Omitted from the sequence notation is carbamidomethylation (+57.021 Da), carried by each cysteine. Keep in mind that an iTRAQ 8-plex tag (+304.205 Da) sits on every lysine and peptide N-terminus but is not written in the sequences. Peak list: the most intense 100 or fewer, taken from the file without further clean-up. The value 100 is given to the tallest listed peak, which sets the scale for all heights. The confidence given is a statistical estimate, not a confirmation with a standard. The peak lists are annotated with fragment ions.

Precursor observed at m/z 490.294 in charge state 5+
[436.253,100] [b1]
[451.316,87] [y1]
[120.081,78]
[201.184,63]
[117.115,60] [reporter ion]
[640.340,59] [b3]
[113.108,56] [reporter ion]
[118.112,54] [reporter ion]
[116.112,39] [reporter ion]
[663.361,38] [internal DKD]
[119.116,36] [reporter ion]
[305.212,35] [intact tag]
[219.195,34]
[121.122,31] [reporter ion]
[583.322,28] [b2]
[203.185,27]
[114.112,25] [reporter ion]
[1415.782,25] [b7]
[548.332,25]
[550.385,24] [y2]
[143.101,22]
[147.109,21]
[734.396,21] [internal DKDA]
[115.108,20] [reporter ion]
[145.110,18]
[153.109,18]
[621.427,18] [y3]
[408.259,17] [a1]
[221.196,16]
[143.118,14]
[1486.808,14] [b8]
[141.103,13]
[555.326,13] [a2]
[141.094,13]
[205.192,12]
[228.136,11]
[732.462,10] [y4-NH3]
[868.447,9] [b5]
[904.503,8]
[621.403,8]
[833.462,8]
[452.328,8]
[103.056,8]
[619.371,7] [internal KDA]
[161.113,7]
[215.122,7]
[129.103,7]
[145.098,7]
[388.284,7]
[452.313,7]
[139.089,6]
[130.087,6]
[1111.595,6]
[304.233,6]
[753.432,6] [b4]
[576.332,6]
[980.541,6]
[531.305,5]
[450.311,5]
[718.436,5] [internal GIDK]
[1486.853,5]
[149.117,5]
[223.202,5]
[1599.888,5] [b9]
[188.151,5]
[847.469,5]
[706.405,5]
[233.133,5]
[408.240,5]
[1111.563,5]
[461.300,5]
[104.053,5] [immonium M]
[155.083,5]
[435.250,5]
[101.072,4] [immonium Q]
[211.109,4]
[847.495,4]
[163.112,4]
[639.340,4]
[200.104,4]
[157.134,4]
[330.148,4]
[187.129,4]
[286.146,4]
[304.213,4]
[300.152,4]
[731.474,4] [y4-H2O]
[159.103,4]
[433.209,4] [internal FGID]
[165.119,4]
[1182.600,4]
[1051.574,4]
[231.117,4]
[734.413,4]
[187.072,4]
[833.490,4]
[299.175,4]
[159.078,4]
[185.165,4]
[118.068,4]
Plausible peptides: {"MFGIDKDAIVQAVK": "99%"}
Modified residues: only the fixed ones
Calculated mass: 2446.4386 Da
Matched intensity: 56%
Cleavages seen: 11 of 13
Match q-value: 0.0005
Residues the ladder does not order: K6-D7, V10-Q11

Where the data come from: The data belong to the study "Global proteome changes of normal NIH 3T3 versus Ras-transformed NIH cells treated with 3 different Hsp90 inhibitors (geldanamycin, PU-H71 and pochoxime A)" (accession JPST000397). Source organism: Mus musculus. Experimental condition: material: cultured fibroblast cells; time: 24 h treatment; medium: DMEM with 10% fetal bovine serum; mixed in run: normal NIH-3T3 and Ras-transformed NIH-3T3 cells treated with vehicle (DMSO), geldanamycin, PU-H71 or pochoxime A. Proteins were digested with trypsin. Note that the instrument was TripleTOF 5600.